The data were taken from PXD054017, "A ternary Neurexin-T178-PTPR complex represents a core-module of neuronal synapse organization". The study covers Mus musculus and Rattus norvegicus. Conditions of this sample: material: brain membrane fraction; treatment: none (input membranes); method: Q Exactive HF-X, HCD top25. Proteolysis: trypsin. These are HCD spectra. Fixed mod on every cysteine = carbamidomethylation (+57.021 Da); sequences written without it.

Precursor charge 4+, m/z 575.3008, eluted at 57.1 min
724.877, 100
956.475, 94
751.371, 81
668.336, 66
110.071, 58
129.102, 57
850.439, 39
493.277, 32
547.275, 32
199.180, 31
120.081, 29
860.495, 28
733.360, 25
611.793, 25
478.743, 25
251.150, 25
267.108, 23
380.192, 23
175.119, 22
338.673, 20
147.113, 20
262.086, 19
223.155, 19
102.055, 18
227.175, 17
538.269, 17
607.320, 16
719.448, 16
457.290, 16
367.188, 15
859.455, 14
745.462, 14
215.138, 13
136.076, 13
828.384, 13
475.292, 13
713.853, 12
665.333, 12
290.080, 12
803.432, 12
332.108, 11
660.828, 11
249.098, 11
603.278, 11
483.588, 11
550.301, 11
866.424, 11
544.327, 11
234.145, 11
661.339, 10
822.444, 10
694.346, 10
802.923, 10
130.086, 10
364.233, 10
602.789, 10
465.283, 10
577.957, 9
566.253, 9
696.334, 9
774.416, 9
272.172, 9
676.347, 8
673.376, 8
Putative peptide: HILEGGSGVIIEHPGEESPGRK
Chance of being right: 99%
Mods: none
Calculated mass: 2297.1764 Da
Backbone bonds with an ion: 15 of 21
Source protein: Protein FAM171B (Fam171b, Q14CH0)
Protein positions: 760-781
Species: Mus musculus
Measured neutral mass: 2297.174 Da
Order not fixed by the main ion series: H1-I2, P14-E17, P19-R21
Matched peaks: 102.06 -> Imm-E | 110.07 -> Imm-H | 129.10 -> y1-H2O | 130.09 -> y1-NH3 | 147.11 -> y1 | 199.18 -> internal IL-CO | 223.16 -> a2 | 227.18 -> internal IL | 249.10 -> internal EH-H2O | 251.15 -> b2 | 267.11 -> internal EH | 338.67 -> b7-H2O++ | 364.23 -> b3 | 367.19 -> b8-H2O++ | 380.19 -> internal IEH | 457.29 -> y4 | 465.28 -> a4 | 478.74 -> y9++ | 483.59 -> y13+++ | 493.28 -> b4 | 538.27 -> y10-H2O++ | 544.33 -> y5 | 547.28 -> y10++ | 550.30 -> b5 | 602.79 -> y11-H2O++ | 603.28 -> y11-NH3++ | 607.32 -> b6 | 611.79 -> y11++ | 668.34 -> y12++ | 676.35 -> b7-H2O | 694.35 -> b7 | 724.88 -> y13++ | 733.36 -> b8-H2O | 751.37 -> b8 | 774.42 -> y14++ | 802.92 -> y15++ | 803.43 -> y15++ isotope | 822.44 -> a9 | 850.44 -> b9 | 866.42 -> y17-NH3++ | 956.48 -> y9